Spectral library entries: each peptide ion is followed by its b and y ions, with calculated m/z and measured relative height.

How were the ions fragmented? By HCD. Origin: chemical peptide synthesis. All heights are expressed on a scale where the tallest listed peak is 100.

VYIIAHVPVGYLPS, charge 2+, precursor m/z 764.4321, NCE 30
203.103  100 <y2>
263.139  4 <b2>
316.187  8 <y3>
376.223  2 <b3>
447.266  1 <b8²⁺>
525.311  2 <b10²⁺>
560.344  3 <b5>
697.403  18 <b6>
796.472  51 <b7>
992.593  3 <b9>
1049.614  8 <b10>
1212.678  14 <b11>
1325.762  14 <b12>

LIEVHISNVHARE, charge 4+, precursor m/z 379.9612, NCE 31
148.060  14 <y1>
227.175  6 <b2>
256.632  35 <y4²⁺>
304.162  9 <y2>
306.167  10 <y5²⁺>
354.853  100 <y9³⁺>
363.188  12 <y6²⁺>
375.199  75 <y3>
387.876  33 <y10³⁺>
406.704  49 <y7²⁺>
430.890  16 <y11³⁺>
463.246  46 <y8²⁺>
468.585  17 <y12³⁺>
512.258  92 <y4>
531.776  83 <y9²⁺>
581.310  21 <y10²⁺>
592.345  9 <b5>
611.326  21 <y5>
645.831  20 <y11²⁺>
725.369  17 <y6>
812.401  91 <y7>
925.485  46 <y8>

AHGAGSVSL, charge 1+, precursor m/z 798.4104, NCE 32
209.103  100 <b2>
219.134  8 <y2>
266.125  77 <b3>
318.202  4 <y3>
337.162  53 <b4>
394.183  36 <b5>
481.215  59 <b6>
533.293  3 <y6>
580.284  53 <b7>
590.314  16 <y7>
667.316  25 <b8>
727.373  31 <y8>

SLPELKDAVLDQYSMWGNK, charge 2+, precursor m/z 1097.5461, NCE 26
504.257  9 <y4>
884.440  9 <y15²⁺>
953.530  18 <b9>
997.488  100 <y17²⁺>
1013.451  18 <y8>
1128.478  18 <y9>
1181.641  9 <b11>
1241.562  18 <y10>

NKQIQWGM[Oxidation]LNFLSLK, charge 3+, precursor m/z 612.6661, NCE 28
147.113  16 <y1>
243.145  13 <b2>
260.197  12 <y2>
306.677  8 <b5²⁺>
347.229  28 <y3>
371.204  17 <b3>
399.716  6 <b6²⁺>
417.758  3 <y7²⁺>
428.227  19 <b7²⁺>
460.313  19 <y4>
484.288  32 <b4>
491.276  13 <y8²⁺>
501.745  13 <b8²⁺>
519.786  7 <y9²⁺>
558.287  3 <b9²⁺>
612.346  100 <b5>
612.826  70 <y10²⁺>
676.855  9 <y11²⁺>
688.843  5 <b11²⁺>
721.424  59 <y6>
733.397  5 <y12²⁺>
797.427  6 <y13²⁺>
798.426  15 <b6>
834.508  63 <y7>
855.447  15 <b7>
861.474  6 <y14²⁺>
981.544  28 <y8>
1002.483  10 <b8>
1038.565  59 <y9>
1224.645  25 <y10>

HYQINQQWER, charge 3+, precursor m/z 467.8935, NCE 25
175.119  21 <y1>
245.624  3 <y3²⁺>
301.130  24 <b2>
304.162  48 <y2>
309.653  3 <y4²⁺>
328.661  16 <b5²⁺>
392.690  26 <b6²⁺>
429.188  70 <b3>
430.704  2 <y6²⁺>
490.241  100 <y3>
542.272  53 <b4>
618.299  49 <y4>
656.315  27 <b5>
746.358  26 <y5>
784.374  12 <b6>
860.401  7 <y6>
912.432  3 <b7>

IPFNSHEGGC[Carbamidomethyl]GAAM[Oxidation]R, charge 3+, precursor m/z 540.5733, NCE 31
175.119  6 <y1>
211.144  6 <b2>
322.154  5 <y2>
341.144  6 <y6²⁺>
393.191  11 <y3>
464.229  3 <y4>
521.250  19 <y5>
531.216  12 <y10²⁺>
574.732  16 <y11²⁺>
631.754  52 <y12²⁺>
681.281  6 <y6>
705.288  100 <y13²⁺>
738.302  6 <y7>
753.814  89 <y14²⁺>
795.324  31 <y8>
924.366  19 <y9>
1061.425  5 <y10>
1148.457  5 <y11>

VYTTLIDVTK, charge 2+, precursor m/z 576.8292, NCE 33
147.113  14 <y1>
248.160  12 <y2>
263.139  32 <b2>
347.229  14 <y3>
364.187  4 <b3>
462.256  27 <y4>
575.340  28 <y5>
688.424  24 <y6>
789.472  37 <y7>
890.519  100 <y8>
1053.583  20 <y9>

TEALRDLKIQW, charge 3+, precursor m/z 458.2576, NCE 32
205.097  22 <y1>
231.098  44 <b2>
302.135  3 <b3>
333.156  19 <y2>
446.240  3 <y3>
479.777  3 <y7²⁺>
520.809  5 <b9²⁺>
536.319  11 <y8²⁺>
571.838  100 <y9²⁺>
574.335  5 <y4>
584.838  1 <b10²⁺>
636.359  56 <y10²⁺>
686.347  5 <b6>
687.419  3 <y5>
799.431  9 <b7>
802.446  2 <y6>
927.526  5 <b8>

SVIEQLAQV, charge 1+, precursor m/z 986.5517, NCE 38
118.086  1 <y1>
187.108  100 <b2>
246.145  8 <y2>
300.192  76 <b3>
317.182  2 <y3>
429.234  40 <b4>
557.293  11 <b5>
670.377  9 <b6>

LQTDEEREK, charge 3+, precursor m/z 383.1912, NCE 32
147.113  44 <y1>
242.150  37 <b2>
281.153  25 <y4²⁺>
345.674  29 <y5²⁺>
403.188  46 <y6²⁺>
432.257  51 <y3>
453.712  54 <y7²⁺>
561.299  60 <y4>
690.342  93 <y5>
805.369  100 <y6>